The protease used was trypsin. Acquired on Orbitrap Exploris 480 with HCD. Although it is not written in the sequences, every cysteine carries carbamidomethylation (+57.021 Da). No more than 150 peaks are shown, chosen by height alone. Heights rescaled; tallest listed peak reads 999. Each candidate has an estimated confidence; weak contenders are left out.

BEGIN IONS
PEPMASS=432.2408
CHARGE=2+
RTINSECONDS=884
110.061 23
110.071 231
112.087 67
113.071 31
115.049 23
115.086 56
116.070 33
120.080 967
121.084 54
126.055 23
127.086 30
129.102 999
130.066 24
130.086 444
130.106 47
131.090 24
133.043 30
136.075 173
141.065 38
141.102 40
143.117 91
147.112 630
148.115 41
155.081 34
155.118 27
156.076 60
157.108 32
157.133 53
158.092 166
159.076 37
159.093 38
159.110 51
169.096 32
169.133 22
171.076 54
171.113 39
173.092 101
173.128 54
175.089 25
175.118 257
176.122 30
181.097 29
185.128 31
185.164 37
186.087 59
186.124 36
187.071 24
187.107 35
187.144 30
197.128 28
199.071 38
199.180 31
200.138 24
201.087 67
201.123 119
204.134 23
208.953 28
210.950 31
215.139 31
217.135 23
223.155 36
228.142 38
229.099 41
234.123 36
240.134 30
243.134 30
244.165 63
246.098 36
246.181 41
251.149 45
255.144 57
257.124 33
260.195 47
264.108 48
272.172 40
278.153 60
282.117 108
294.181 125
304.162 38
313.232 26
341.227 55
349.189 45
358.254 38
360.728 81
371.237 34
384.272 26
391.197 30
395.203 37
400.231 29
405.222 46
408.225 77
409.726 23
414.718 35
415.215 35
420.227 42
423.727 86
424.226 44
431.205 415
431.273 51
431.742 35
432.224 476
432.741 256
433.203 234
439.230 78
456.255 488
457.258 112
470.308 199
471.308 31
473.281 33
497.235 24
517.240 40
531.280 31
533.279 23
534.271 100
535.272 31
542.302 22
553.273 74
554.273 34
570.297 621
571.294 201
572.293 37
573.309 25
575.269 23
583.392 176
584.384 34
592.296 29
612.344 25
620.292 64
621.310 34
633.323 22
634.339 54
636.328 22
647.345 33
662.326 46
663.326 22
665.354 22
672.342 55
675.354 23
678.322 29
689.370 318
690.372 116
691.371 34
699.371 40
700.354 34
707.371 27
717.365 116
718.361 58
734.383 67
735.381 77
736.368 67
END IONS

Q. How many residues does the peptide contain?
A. 7 residues long.

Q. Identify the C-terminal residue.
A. Lysine, i.e. K.

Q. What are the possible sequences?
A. RALDNFK
How sure: 98%
Also possible: none in contention

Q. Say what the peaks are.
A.
129.102  y1-H2O
120.080  immonium F
147.112  y1
570.297  b5
456.255  b4
130.086  y1-NH3
689.370  a6
294.181  y2
690.372  a6 13C
717.365  b6
457.258  b4 13C
423.727  parent-NH3++
439.230  b4-NH3
408.225  y3
553.273  b5-NH3
112.087  immonium R-NH3
718.361  b6 13C
341.227  b3
121.084  immonium F 13C
157.133  int. AL-CO
130.106  y1-H2O 13C
424.226  parent-NH3++ 13C
148.115  y1 13C
228.142  b2
554.273  b5-NH3 13C
691.371  a6 13C2
185.128  int. AL
391.197  y3-NH3
707.371  y6
313.232  a3
131.090  y1-NH3 13C
636.328  y5
542.302  a5

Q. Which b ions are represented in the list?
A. b2, b3, b4, b5 and b6.

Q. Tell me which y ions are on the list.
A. y1, y2, y3, y5 and y6.